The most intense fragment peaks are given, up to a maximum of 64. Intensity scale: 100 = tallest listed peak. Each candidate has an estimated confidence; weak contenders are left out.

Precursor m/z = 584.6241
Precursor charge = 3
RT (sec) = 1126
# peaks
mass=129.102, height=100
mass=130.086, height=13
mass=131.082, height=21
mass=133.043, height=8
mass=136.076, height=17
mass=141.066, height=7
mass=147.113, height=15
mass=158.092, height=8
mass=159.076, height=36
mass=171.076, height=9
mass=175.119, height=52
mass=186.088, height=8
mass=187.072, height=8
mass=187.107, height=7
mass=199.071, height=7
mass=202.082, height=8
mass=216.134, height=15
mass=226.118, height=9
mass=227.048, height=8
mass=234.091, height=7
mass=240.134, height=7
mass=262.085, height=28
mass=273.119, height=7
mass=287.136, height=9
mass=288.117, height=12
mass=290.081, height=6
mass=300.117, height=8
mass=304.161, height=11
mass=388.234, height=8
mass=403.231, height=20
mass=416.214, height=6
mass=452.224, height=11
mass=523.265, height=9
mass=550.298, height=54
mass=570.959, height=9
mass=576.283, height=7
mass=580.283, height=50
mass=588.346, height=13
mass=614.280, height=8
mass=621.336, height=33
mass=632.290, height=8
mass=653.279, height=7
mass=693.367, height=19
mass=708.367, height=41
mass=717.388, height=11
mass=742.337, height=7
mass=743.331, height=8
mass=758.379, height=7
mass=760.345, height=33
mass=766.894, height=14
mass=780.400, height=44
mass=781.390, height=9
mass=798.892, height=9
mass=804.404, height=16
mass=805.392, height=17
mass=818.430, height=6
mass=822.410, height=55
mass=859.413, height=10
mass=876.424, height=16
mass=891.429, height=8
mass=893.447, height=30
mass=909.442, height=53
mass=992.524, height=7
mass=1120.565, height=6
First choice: TGESKEQVANSAFVER
Probability correct: 0.99
PTMs: none; Elemental formula: C73H118N22O28; Cleavages seen: 12 of 15; Order not shown by the fragments: T1-G2, S4-E6
Assignments:
  175.119 y1
  304.161 y2
  403.231 y3
  550.298 y4
  621.336 y5
  708.367 y6
  822.410 y7
  893.447 y8
  992.524 y9
  1120.565 y10
  159.076 b2
  288.117 b3
  632.290 b6
  760.345 b7
  859.413 b8
  158.092 y1-NH3
  287.136 y2-NH3
  804.404 y7-H2O
  805.392 y7-NH3
  876.424 y8-NH3
  141.066 b2-H2O
  614.280 b6-H2O
  742.337 b7-H2O
  131.082 a2
  186.088 int AN
  187.072 int GE
  202.082 int NS
  216.134 int SK
  273.119 int ANS

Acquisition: Biological source: Homo sapiens. Conditions of this sample: material: lung tissue; clinical group: lung squamous cell carcinoma tumor; method: label-free LC-MS/MS, Q Exactive, basic reversed-phase fractionation; fraction: bRPLC fraction 12. Tandem mass spectra were obtained by HCD.